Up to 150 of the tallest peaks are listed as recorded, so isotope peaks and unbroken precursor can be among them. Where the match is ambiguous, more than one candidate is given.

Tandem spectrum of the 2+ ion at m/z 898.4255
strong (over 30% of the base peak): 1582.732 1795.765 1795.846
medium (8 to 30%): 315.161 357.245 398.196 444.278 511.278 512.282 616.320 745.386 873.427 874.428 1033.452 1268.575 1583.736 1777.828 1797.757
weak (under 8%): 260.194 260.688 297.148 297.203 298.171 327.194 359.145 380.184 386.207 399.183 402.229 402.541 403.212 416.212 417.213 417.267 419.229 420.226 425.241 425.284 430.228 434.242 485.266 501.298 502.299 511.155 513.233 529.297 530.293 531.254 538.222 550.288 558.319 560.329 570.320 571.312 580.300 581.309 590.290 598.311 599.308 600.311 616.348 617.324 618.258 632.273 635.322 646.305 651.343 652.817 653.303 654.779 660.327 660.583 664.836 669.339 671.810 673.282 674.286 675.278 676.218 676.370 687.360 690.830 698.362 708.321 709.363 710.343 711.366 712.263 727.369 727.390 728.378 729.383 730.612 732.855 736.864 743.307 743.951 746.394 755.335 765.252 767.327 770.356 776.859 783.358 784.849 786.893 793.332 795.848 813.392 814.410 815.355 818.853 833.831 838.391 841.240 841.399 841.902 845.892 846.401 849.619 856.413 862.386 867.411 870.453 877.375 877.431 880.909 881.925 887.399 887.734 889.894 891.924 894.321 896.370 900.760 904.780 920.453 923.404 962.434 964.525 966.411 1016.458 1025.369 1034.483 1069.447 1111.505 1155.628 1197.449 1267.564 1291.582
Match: NVTTISFC[Carbamidomethyl]GEENSPLK
Est. probability: 99%
Other possibilities: nothing close
Modifications: carbamidomethylation on C8
Formula: C76H122N20O28S
Calculated mass: 1794.8458 Da
Cleavages seen: 13 of 15
Observed mass: 1794.836 Da
Residues whose order the peaks leave open: G9-E10, L15-K16
Identified fragments:
mz,ion
260.194,y2
357.245,y3
444.278,y4
558.319,y5
687.360,y6
873.427,y8
1033.452,y9
1267.564,y11
690.830,y12++
1582.732,y14
841.399,y15++
315.161,b3
416.212,b4
529.297,b5
616.320,b6
923.404,b8
669.339,y6-H2O
856.413,y8-NH3
783.358,y14-NH3++
297.148,b3-H2O
398.196,b4-H2O
399.183,b4-NH3
511.278,b5-H2O
598.311,b6-H2O
599.308,b6-NH3
745.386,b7-H2O
962.434,b9-H2O
501.298,a5
889.894,p-NH3++
1795.846,p
298.171,SPL internal
403.212,TTIS internal
600.311,b6-NH3 iso1
617.324,b6 iso1
746.394,b7-H2O iso1
841.902,y15++ iso1
874.428,y8 iso1
1268.575,y11 iso1
1583.736,y14 iso1

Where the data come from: The proteins underwent trypsin digestion.